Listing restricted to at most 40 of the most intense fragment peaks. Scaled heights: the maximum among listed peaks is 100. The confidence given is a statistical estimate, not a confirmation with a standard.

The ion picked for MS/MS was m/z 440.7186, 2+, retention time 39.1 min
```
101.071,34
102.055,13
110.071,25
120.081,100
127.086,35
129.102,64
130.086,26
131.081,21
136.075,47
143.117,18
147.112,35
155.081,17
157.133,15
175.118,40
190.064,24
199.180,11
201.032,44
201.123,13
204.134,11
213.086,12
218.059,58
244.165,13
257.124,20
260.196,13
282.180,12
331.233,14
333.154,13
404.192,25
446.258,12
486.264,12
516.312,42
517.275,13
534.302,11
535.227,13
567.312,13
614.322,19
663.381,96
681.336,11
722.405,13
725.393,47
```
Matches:
* GC[Carbamidomethyl]FGQAIK, probability 0.90
Modifications: carbamidomethylation on C2
Formula: C38H61N11O11S
Mass error: -5.2 ppm
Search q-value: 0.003
Species: Homo sapiens
Order not shown by the fragments: G1-C2, G4-Q5
Assigned peaks: 120.081 is immonium F, 663.381 is y6, 129.102 is y1-H2O, 218.059 is b2, 516.312 is y5, 147.112 is y1, 101.071 is immonium Q, 130.086 is y1-NH3, 404.192 is internal FGQA, 190.064 is a2, 257.124 is internal GQA, 331.233 is y3, 333.154 is internal FGQ, 260.196 is y2

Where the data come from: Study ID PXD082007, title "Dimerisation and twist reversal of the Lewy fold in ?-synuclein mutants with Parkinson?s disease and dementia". Organism(s): Homo sapiens. Sarkosyl-insoluble pellets dissolved in hexafluoroisopropanol, dried, reduced/alkylated in urea, digested with Lys-C then trypsin, desalted on C18/Poros R3 stage tips; label-free LC-MS/MS on Q Exactive Plus Orbitrap. The sample: material: brain; extract: sarkosyl-insoluble fraction; clinical group: Parkinson's disease; method: label-free LC-MS/MS, Q Exactive Plus. Proteins were proteolysed with trypsin. The spectra were recorded with HCD fragmentation.